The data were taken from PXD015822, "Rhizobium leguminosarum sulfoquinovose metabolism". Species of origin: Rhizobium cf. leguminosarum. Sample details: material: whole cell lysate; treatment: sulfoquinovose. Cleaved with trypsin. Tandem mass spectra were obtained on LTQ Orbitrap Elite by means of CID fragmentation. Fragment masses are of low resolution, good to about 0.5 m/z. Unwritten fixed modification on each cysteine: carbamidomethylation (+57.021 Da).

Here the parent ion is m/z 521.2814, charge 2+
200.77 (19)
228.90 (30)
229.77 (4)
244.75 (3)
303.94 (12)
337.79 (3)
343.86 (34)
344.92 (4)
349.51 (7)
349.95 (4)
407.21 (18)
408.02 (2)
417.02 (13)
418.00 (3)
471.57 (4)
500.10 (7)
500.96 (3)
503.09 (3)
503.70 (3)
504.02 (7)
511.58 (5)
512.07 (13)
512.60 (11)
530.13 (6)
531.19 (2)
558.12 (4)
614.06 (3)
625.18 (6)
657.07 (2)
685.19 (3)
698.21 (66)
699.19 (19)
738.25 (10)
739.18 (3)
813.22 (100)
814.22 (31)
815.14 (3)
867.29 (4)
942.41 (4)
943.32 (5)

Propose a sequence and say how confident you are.
VEDPALLER - confident

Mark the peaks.
y7 (813.22), y6 (698.21), b3 (343.86), y7+i (814.22), b2 (228.90), y6+i (699.19), y7²⁺ (407.21), y3 (417.02), y2 (303.94), b7 (738.25), y6²⁺ (349.51), b6 (625.18), y4 (530.13), y8 (942.41), y8²⁺ (471.57), b8 (867.29), b7+i (739.18), y3+i (418.00), y4+i (531.19)